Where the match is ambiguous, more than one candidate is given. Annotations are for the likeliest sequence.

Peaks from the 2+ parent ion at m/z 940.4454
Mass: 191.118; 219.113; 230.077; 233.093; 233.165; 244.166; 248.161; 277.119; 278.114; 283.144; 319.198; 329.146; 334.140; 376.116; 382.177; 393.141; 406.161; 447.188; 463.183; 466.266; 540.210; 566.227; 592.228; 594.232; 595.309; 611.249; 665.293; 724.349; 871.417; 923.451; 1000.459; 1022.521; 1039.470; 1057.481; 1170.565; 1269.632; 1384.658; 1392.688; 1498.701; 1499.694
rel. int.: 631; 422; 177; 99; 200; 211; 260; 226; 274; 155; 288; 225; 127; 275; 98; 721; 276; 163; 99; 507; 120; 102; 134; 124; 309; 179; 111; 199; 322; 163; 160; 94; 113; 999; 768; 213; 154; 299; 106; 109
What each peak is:
- a2+, 191.12
- b2+, 219.11
- int(ND), 230.08
- y2+, 248.16
- int(EF), 277.12
- int(YN), 278.11
- y3+, 319.20
- int(NDV), 329.15
- int(GEF), 334.14
- b3+, 382.18
- int(YND), 393.14
- int(EFE), 406.16
- int(GEFE), 463.18
- y4+, 466.27
- int(FYND), 540.21
- y5+, 595.31
- b5+, 611.25
- y6+, 724.35
- y7+, 871.42
- y8+, 1000.46
- y9-H2O+, 1039.47
- y9+, 1057.48
- y10+, 1170.57
- y11+, 1269.63
- y12+, 1384.66
- y13+, 1498.70
- y13+ M+1, 1499.69
Proposed peptide: AFYNDVLGEFEEFATK (99%)
Chemical formula: C88H122N18O28
Error: +4.6 ppm
Explained intensity: 79%
Backbone bonds with an ion: 13 of 15
Precursor neutral mass: 1878.876 Da

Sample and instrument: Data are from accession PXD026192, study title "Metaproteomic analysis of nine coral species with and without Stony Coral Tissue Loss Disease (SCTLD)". Recorded for this sample: organism: Meandrina meandrites; material: coral nubbin (tissue with skeleton). Cleavage enzyme: trypsin. Note that the instrument was Orbitrap Fusion Lumos.